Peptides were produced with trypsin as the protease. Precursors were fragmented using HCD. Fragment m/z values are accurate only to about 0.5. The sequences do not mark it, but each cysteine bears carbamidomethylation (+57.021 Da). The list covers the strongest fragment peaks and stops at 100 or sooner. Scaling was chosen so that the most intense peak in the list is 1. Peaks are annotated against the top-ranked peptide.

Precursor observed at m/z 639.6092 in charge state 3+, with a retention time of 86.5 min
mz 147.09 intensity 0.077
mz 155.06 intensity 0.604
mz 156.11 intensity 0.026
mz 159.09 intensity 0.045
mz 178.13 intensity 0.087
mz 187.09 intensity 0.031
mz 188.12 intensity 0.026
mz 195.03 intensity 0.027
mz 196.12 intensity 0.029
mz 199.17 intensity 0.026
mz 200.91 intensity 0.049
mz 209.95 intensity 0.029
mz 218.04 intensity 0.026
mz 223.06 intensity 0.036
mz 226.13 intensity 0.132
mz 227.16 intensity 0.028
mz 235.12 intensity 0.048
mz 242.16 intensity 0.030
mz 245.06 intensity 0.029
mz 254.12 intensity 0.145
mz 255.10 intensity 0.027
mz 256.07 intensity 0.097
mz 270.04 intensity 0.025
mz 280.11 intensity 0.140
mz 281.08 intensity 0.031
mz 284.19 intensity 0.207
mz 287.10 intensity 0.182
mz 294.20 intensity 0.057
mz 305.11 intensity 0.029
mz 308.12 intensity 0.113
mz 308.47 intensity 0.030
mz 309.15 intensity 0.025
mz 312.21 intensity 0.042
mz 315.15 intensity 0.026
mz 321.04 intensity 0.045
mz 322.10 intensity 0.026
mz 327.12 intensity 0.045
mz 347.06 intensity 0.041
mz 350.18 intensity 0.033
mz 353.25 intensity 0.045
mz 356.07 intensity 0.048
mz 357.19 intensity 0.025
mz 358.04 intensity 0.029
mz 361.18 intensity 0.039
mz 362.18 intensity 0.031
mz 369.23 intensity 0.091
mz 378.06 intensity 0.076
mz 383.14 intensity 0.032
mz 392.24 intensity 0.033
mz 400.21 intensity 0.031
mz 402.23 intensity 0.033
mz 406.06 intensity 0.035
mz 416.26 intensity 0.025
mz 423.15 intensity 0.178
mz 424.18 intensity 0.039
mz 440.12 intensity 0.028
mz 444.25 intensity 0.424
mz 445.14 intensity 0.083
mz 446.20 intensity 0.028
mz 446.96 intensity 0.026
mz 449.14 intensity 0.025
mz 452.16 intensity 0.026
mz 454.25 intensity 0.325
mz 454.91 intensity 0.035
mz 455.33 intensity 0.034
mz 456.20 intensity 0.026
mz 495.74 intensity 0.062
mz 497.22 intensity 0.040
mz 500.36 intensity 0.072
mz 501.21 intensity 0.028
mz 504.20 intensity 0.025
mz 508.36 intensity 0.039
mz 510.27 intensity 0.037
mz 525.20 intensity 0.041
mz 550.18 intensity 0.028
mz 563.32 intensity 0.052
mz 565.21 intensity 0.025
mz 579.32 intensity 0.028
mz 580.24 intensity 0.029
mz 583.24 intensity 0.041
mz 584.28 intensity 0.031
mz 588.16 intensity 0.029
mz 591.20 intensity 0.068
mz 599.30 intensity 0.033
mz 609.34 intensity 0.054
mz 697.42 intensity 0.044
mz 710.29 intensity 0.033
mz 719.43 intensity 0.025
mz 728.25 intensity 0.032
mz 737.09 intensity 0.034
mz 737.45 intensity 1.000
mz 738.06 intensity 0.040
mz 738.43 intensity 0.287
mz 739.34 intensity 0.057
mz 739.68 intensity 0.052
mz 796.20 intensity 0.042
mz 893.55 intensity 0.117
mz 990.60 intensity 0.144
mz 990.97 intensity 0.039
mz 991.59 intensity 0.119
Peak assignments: y1 +K at 147.09, y2 +F at 294.20, y3 +C at 454.25, y5 +PW at 737.45, y5²⁺ at 369.23, y7 +GV at 893.55, y8 +P at 990.60, b2 +GC at 218.04, b3 +C at 378.06, b4 +F at 525.20, imm. W at 159.09
Call: GCCFDSSIPGVPWCFK (99%)
Modified residues: only the fixed ones; Formula: C85H121N21O24S3; Bonds covered: 9 of 15; Measured neutral mass: 1915.806 Da; Order not shown by the fragments: G1-C2, D5-I8, G10-V11, P12-W13